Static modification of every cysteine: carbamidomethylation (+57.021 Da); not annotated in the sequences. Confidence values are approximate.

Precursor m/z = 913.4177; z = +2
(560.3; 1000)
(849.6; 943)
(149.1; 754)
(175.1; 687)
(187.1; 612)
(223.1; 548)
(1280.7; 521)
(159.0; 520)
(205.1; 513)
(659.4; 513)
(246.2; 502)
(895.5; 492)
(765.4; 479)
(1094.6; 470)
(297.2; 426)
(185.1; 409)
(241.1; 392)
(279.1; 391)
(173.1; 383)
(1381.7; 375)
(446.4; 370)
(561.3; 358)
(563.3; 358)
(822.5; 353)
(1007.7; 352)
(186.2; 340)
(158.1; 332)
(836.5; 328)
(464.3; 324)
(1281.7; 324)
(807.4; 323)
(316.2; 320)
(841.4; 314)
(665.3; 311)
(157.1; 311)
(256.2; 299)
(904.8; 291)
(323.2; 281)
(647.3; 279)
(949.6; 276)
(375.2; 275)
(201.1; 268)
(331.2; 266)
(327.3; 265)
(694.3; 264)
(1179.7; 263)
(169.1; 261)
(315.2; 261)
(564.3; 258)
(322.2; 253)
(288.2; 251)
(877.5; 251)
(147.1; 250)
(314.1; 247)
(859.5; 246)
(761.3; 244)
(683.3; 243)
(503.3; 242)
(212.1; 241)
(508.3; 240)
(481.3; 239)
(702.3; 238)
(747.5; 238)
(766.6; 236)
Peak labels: 147.1 is y1 +K | 464.3 is y4 +DTT | 563.3 is y5 +V | 765.4 is y7 +SD | 836.5 is y8 +A | 949.6 is y9 +L | 1179.7 is y11 +TE | 1280.7 is y12 +T | 1381.7 is y13 +T | 187.1 is b2 +DA | 316.2 is b3 +E | 647.3 is b6 +ETT | 331.2 is y3-18 | 169.1 is b2-18 | 159.0 is a2 | 288.2 is a3 | 904.8 is precursor-18(2+) | 1281.7 is y12+i
Ranking: {"DAEETTTELASDVDTTK": "high, 99%"}
Modifications: none | Chemical formula: C73H120N18O36 | Theoretical neutral mass: 1824.8113 Da | Share of listed intensity explained: 27% | From protein: RNA uridylyltransferase (Tb07.5F10.800, Q57UM5) | Protein positions: 846-862 | Protein's organism: Trypanosoma brucei | Neutral mass: 1824.821 Da

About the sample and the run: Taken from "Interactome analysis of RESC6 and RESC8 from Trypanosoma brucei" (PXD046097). Taxonomy: Trypanosoma brucei. The sample: strain: procyclic form 29-13; material: mitochondrial extract; extract: streptavidin pulldown of biotinylated proteins; genotype: RESC8-TurboID, RESC14 RNAi. The proteins were cleaved with trypsin. The measurements used Orbitrap Fusion Lumos as the mass spectrometer and HCD for fragmentation. Fragment m/z values are accurate only to about 0.5.